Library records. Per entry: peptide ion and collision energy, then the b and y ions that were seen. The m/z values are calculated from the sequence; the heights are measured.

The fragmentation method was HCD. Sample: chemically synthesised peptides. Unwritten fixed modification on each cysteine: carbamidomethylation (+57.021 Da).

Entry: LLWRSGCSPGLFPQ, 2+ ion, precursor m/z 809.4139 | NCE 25
• 147.076 — 4 "y_1"
• 227.175 — 1 "b_2"
• 244.129 — 100 "y_2"
• 391.198 — 20 "y_3"
• 480.740 — 1 "b_8²⁺"
• 504.282 — 1 "y_4"
• 557.777 — 2 "b_10²⁺"
• 569.356 — 3 "b_4"
• 614.319 — 6 "b_11²⁺"
• 656.388 — 1 "b_5"
• 658.356 — 7 "y_6"
• 687.853 — 7 "b_12²⁺"
• 696.330 — 1 "y_12²⁺"
• 713.409 — 1 "b_6"
• 736.379 — 2 "b_13²⁺"
• 745.388 — 2 "y_7"
• 752.872 — 1 "y_13²⁺"
• 873.440 — 2 "b_7"
• 905.419 — 1 "y_8"
• 960.472 — 8 "b_8"
• 962.440 — 1 "y_9"
• 1049.472 — 1 "y_10"
• 1114.546 — 2 "b_10"
• 1205.573 — 1 "y_11"
• 1227.630 — 19 "b_11"
• 1374.699 — 62 "b_12"
• 1391.652 — 1 "y_12"

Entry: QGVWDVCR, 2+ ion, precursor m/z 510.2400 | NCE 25
• 175.119 — 12 "y_1"
• 186.087 — 14 "b_2"
• 285.156 — 42 "b_3"
• 335.150 — 33 "y_2"
• 368.166 — 37 "y_5²⁺"
• 417.700 — 7 "y_6²⁺"
• 434.218 — 47 "y_3"
• 549.245 — 90 "y_4"
• 735.324 — 100 "y_5"
• 834.393 — 12 "y_6"
• 891.414 — 15 "y_7"

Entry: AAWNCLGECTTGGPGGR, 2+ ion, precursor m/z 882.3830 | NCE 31
• 143.081 — 2 "b_2"
• 175.119 — 4 "y_1"
• 232.140 — 5 "y_2"
• 289.162 — 2 "y_3"
• 329.161 — 9 "b_3"
• 386.215 — 18 "y_4"
• 443.236 — 11 "y_5"
• 500.258 — 25 "y_6"
• 581.269 — 1 "y_12²⁺"
• 601.305 — 17 "y_7"
• 603.234 — 10 "b_5"
• 661.285 — 3 "y_13²⁺"
• 702.353 — 16 "y_8"
• 716.318 — 4 "b_6"
• 718.306 — 3 "y_14²⁺"
• 773.340 — 1 "b_7"
• 811.346 — 3 "y_15²⁺"
• 862.384 — 35 "y_9"
• 902.383 — 2 "b_8"
• 991.426 — 18 "y_10"
• 1048.448 — 100 "y_11"
• 1161.532 — 34 "y_12"
• 1321.562 — 21 "y_13"
• 1435.605 — 12 "y_14"

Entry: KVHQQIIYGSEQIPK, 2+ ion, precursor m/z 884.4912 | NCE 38
• 147.113 — 22 "y_1"
• 244.166 — 100 "y_2"
• 424.261 — 6 "b_7²⁺"
• 505.793 — 7 "b_8²⁺"
• 621.347 — 7 "b_5"
• 734.431 — 20 "b_6"
• 847.515 — 15 "b_7"
• 1010.578 — 13 "b_8"
• 1154.632 — 6 "b_10"
• 1411.733 — 7 "b_12"

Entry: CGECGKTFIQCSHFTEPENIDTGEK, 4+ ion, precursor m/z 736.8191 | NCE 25
• 147.113 — 7 "y_1"
• 218.059 — 7 "b_2"
• 331.671 — 5 "y_6²⁺"
• 347.102 — 7 "b_3"
• 434.225 — 20 "y_4"
• 470.686 — 5 "b_8²⁺"
• 501.741 — 69 "y_9²⁺"
• 527.228 — 5 "b_9²⁺"
• 549.251 — 41 "y_5"
• 571.571 — 4 "b_14³⁺"
• 591.258 — 5 "b_10²⁺"
• 605.253 — 17 "b_15³⁺"
• 648.268 — 34 "b_16³⁺"
• 662.336 — 20 "y_6"
• 680.618 — 19 "b_17³⁺"
• 723.633 — 5 "b_18³⁺"
• 761.647 — 7 "b_19³⁺"
• 776.378 — 43 "y_7"
• 783.318 — 7 "b_13²⁺"
• 813.381 — 7 "y_21³⁺"
• 866.725 — 16 "y_22³⁺"
• 882.381 — 19 "y_15²⁺"
• 905.421 — 7 "y_8"
• 907.376 — 16 "b_15²⁺"
• 909.739 — 8 "y_23³⁺"
• 928.746 — 12 "y_24³⁺"
• 940.365 — 6 "b_8"
• 946.410 — 19 "y_16²⁺"
• 971.898 — 100 "b_16²⁺"
• 1002.474 — 49 "y_9"
• 1002.952 — 16 "y_17²⁺"
• 1076.486 — 6 "y_18²⁺"
• 1084.945 — 21 "b_18²⁺"
• 1141.967 — 19 "b_19²⁺"

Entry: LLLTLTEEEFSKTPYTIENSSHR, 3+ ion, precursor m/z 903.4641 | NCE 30
• 175.119 — 14 "y_1"
• 227.175 — 100 "b_2"
• 312.178 — 3 "y_2"
• 340.259 — 18 "b_3"
• 441.307 — 23 "b_4"
• 472.233 — 4 "y_8²⁺"
• 486.242 — 5 "y_4"
• 554.391 — 3 "b_5"
• 600.285 — 17 "y_5"
• 602.291 — 25 "y_10²⁺"
• 652.815 — 8 "y_11²⁺"
• 655.439 — 3 "b_6"
• 716.863 — 7 "y_12²⁺"
• 729.327 — 30 "y_6"
• 760.379 — 9 "y_13²⁺"
• 833.913 — 11 "y_14²⁺"
• 842.411 — 17 "y_7"
• 898.434 — 11 "y_15²⁺"
• 943.459 — 23 "y_8"
• 962.955 — 13 "y_16²⁺"
• 1027.477 — 23 "y_17²⁺"
• 1078.000 — 54 "y_18²⁺"
• 1106.522 — 12 "y_9"
• 1134.543 — 31 "y_19²⁺"
• 1155.591 — 4 "b_20²⁺"
• 1185.066 — 52 "y_20²⁺"
• 1203.575 — 76 "y_10"
• 1241.608 — 42 "y_21²⁺"
• 1276.667 — 3 "b_11"
• 1304.623 — 28 "y_11"
• 1432.718 — 7 "y_12"
• 1505.810 — 5 "b_13"
• 1519.750 — 8 "y_13"
• 1666.818 — 3 "y_14"

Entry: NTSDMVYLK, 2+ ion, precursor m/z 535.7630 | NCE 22
• 147.113 — 7 "y_1"
• 216.098 — 45 "b_2"
• 260.197 — 5 "y_2"
• 303.130 — 1 "b_3"
• 418.157 — 2 "b_4"
• 423.260 — 12 "y_3"
• 428.218 — 1 "y_7²⁺"
• 478.742 — 10 "y_8²⁺"
• 522.329 — 6 "y_4"
• 549.197 — 1 "b_5"
• 648.266 — 2 "b_6"
• 653.369 — 8 "y_5"
• 768.396 — 21 "y_6"
• 855.428 — 100 "y_7"
• 924.413 — 1 "b_8"
• 956.476 — 7 "y_8"

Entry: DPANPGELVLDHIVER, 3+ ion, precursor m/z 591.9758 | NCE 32
• 175.119 — 10 "y_1"
• 213.087 — 25 "b_2"
• 284.124 — 49 "b_3"
• 304.162 — 3 "y_2"
• 327.190 — 7 "y_5²⁺"
• 384.704 — 2 "y_6²⁺"
• 398.167 — 23 "b_4"
• 403.230 — 10 "y_3"
• 441.246 — 5 "y_7²⁺"
• 490.780 — 6 "y_8²⁺"
• 516.314 — 10 "y_4"
• 547.322 — 6 "y_9²⁺"
• 611.843 — 5 "y_10²⁺"
• 640.354 — 19 "y_11²⁺"
• 653.373 — 24 "y_5"
• 681.284 — 1 "b_7"
• 688.880 — 100 "y_12²⁺"
• 745.902 — 14 "y_13²⁺"
• 768.400 — 25 "y_6"
• 781.420 — 4 "y_14²⁺"
• 794.368 — 1 "b_8"
• 881.484 — 40 "y_7"
• 893.436 — 1 "b_9"
• 980.552 — 24 "y_8"
• 1093.636 — 12 "y_9"
• 1222.679 — 4 "y_10"
• 1279.700 — 4 "y_11"
• 1376.753 — 1 "y_12"

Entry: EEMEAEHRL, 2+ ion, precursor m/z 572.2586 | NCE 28
• 259.092 — 70 "b_2"
• 288.203 — 19 "y_2"
• 313.174 — 11 "y_5²⁺"
• 377.696 — 5 "y_6²⁺"
• 390.133 — 13 "b_3"
• 425.262 — 53 "y_3"
• 443.216 — 76 "y_7²⁺"
• 506.711 — 35 "b_8²⁺"
• 507.737 — 21 "y_8²⁺"
• 519.176 — 8 "b_4"
• 554.305 — 41 "y_4"
• 625.342 — 100 "y_5"
• 754.384 — 81 "y_6"
• 885.425 — 85 "y_7"
• 1014.467 — 5 "y_8"

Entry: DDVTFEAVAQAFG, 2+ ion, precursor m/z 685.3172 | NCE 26
• 223.108 — 100 "y_2"
• 231.061 — 22 "b_2"
• 294.145 — 24 "y_3"
• 330.130 — 32 "b_3"
• 422.203 — 13 "y_4"
• 431.177 — 33 "b_4"
• 493.241 — 29 "y_5"
• 578.246 — 8 "b_5"
• 592.309 — 5 "y_6"
• 663.346 — 9 "y_7"
• 707.288 — 17 "b_6"
• 778.325 — 39 "b_7"
• 877.394 — 34 "b_8"
• 948.431 — 20 "b_9"
• 1076.490 — 9 "b_10"
• 1147.527 — 38 "b_11"

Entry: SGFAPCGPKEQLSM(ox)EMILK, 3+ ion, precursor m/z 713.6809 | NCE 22
• 145.061 — 2 "b_2"
• 147.113 — 3 "y_1"
• 292.129 — 24 "b_3"
• 363.166 — 14 "b_4"
• 434.219 — 1 "y_7²⁺"
• 516.234 — 1 "b_10²⁺"
• 580.264 — 3 "b_11²⁺"
• 636.806 — 3 "b_12²⁺"
• 680.322 — 2 "b_13²⁺"
• 683.359 — 1 "y_11²⁺"
• 731.886 — 1 "y_12²⁺"
• 760.397 — 4 "y_13²⁺"
• 780.399 — 3 "y_6"
• 840.412 — 6 "y_14²⁺"
• 867.431 — 10 "y_7"
• 888.938 — 100 "y_15²⁺"
• 924.457 — 25 "y_16²⁺"
• 940.423 — 4 "b_17²⁺"
• 980.516 — 4 "y_8"
• 996.965 — 1 "b_18²⁺"
• 997.991 — 5 "y_17²⁺"
• 1026.502 — 1 "y_18²⁺"